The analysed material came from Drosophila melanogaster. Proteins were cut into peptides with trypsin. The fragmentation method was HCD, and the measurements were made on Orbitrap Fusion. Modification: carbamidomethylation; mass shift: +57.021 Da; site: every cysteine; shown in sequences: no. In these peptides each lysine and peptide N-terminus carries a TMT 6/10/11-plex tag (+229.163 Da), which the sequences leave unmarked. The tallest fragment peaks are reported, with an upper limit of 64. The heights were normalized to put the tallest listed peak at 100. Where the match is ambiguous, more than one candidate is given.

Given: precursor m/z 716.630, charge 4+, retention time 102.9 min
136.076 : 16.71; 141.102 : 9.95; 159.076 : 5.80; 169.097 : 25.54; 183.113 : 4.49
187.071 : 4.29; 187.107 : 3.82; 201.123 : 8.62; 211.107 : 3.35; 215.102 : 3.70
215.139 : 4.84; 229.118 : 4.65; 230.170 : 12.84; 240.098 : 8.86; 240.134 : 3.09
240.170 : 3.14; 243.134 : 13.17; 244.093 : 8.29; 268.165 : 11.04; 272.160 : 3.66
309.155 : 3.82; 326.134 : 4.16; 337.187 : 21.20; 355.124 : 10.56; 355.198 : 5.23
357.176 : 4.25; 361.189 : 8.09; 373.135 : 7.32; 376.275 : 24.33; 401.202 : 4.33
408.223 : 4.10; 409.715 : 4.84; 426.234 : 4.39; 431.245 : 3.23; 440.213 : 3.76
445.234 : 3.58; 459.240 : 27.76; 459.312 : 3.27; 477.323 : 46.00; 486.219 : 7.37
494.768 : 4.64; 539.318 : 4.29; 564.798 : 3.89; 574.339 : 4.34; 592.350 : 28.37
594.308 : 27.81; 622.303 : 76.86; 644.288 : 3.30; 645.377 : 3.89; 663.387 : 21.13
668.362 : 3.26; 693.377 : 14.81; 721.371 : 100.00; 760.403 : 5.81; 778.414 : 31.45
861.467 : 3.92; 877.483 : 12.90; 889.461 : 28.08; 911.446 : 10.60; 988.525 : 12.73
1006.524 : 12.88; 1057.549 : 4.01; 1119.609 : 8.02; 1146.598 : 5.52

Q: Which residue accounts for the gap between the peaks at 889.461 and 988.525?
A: The gap equals 99.064 and corresponds to valine (V), which has a residue mass of 99.068.

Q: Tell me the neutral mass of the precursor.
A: 2862.491 Da. Working: subtract the proton mass 1.00728 from the m/z, then multiply by 4.

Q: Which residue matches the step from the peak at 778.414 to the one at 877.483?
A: The spacing of 99.069 matches valine (V), whose residue mass is 99.068.

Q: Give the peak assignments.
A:
* 376.28 = y1 +K
* 477.32 = y2 +T
* 592.35 = y3 +D
* 663.39 = y4 +A
* 778.41 = y5 +D
* 877.48 = y6 +V
* 1006.52 = y7 +E
* 1119.61 = y8 +I
* 459.24 = b2 +DN
* 622.30 = b3 +Y
* 721.37 = b4 +V
* 889.46 = b6 +PA
* 988.53 = b7 +V
* 1146.60 = b9 +SA
* 459.31 = y2-18
* 574.34 = y3-18
* 645.38 = y4-18
* 760.40 = y5-18
* 1057.55 = b8-18
* 431.25 = a2
* 594.31 = a3
* 693.38 = a4
* 861.47 = a6
* 141.10 = internal PA-28
* 159.08 = internal SA
* 169.10 = internal PA
* 187.07 = internal DA
* 187.11 = internal VS
* 201.12 = internal DI-28
* 215.10 = internal VD
* 215.14 = internal LE-28
* 229.12 = internal DI
* 243.13 = internal LE
* 244.09 = internal QD
* 268.17 = internal VPA
* 272.16 = internal SAL
* 355.12 = internal EQD-18
* 355.20 = internal PAVS
* 357.18 = internal QDI
* 373.14 = internal EQD
* 401.20 = internal SALE
* 426.23 = internal PAVSA
* 486.22 = internal LEQD
* 539.32 = internal PAVSAL
* 136.08 = immonium Y
* 230.17 = tag ion

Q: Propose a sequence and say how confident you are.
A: DNYVPAVSALEQDIIEVDADTK (0.99)